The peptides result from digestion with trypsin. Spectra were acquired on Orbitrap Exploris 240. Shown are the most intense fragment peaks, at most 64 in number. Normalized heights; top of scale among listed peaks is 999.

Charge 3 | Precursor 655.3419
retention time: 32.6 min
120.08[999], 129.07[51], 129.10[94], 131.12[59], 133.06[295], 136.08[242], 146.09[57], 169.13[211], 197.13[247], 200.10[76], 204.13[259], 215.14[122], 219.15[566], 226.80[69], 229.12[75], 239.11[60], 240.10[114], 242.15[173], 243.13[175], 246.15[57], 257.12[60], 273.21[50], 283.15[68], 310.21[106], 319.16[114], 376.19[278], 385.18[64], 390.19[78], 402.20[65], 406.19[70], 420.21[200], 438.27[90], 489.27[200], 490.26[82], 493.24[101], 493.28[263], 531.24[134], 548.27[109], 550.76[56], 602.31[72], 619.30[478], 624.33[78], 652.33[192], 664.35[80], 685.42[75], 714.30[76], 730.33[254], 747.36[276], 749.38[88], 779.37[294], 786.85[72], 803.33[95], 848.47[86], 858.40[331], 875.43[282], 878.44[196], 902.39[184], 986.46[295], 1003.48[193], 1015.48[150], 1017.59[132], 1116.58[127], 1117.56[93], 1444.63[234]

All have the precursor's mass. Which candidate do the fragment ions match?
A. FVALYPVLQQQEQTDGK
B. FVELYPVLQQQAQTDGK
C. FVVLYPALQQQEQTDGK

The answer is B. b and y ions that find a matching peak: 5 for A, 12 for B and 5 for C.

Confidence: secure, 99%
Fragment ions: 120.08 (immonium F); 129.10 (y1-H2O); 136.08 (immonium Y); 169.13 (int(PV-CO)); 197.13 (int(PV)); 200.10 (int(QA)); 204.13 (y2); 215.14 (int(EL-CO)); 219.15 (a2); 229.12 (int(VE)); 242.15 (int(LQ)); 243.13 (int(EL)); 257.12 (int(QQ)); 310.21 (int(PVL)); 319.16 (y3); 376.19 (b3); 385.18 (int(QQQ)); 402.20 (y4-H2O); 406.19 (int(ELY)); 420.21 (y4); 438.27 (int(PVLQ)); 489.27 (b4); 493.24 (y9-H2O^2+); 531.24 (y5-NH3); 548.27 (y5); 619.30 (y6); 624.33 (a5); 652.33 (b5); 730.33 (y7-NH3); 747.36 (y7); 749.38 (b6); 858.40 (y8-NH3); 875.43 (y8); 986.46 (y9-NH3); 1003.48 (y9)